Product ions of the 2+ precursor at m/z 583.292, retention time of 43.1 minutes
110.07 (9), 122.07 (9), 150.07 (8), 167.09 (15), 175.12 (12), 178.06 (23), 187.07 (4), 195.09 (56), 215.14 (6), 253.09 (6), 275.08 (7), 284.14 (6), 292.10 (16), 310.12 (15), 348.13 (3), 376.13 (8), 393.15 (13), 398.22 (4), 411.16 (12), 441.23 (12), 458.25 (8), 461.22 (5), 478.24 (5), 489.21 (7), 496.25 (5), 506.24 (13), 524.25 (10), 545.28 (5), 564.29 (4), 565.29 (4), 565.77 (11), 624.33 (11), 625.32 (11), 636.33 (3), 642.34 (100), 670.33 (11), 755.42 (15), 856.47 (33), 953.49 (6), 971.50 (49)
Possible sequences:
#1 GHN(deam)TLPSPWR, confident
Bond coverage: 7 of 9
Organism: Homo sapiens
Precursor neutral mass: 1164.569 Da
Order not fixed by the main ion series: G1-H2, P8-W9
Ions assigned: 110.07 = immonium H, 167.09 = a2, 175.12 = y1, 195.09 = b2, 215.14 = int. TL, 253.09 = int. HN(deam), 284.14 = int. PW, 292.10 = b3-H2O, 310.12 = b3, 393.15 = b4-H2O, 411.16 = b4, 441.23 = y3-NH3, 458.25 = y3, 496.25 = a5, 506.24 = b5-H2O, 524.25 = b5, 545.28 = y4, 624.33 = y5-H2O, 625.32 = y5-NH3, 642.34 = y5, 755.42 = y6, 856.47 = y7, 953.49 = y8-H2O, 971.50 = y8

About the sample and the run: Organism(s): Homo sapiens. Digestion of the proteins employed trypsin. The data were collected using HCD fragmentation.